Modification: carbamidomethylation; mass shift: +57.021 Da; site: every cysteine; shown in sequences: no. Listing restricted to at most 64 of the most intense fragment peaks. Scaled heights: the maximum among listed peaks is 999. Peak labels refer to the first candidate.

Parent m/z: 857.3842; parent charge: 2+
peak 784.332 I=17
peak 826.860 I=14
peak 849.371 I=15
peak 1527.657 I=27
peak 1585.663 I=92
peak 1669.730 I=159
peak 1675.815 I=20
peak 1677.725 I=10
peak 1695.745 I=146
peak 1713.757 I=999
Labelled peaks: 1713.76 -> precursor+, 1527.66 -> y14+
Peptide matches:
1. SVTNEDVTQEQLGGAK and a calcium ion in place of two protons (+37.947 Da), position not fixed by the fragments 0.40
Precursor neutral mass: 1712.754 Da

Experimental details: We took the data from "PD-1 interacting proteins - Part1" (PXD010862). Organism: Mus musculus. The digesting enzyme was trypsin. These spectra were measured on Orbitrap Fusion Lumos. The software merged each recognised isotope cluster into one peak at charge 1.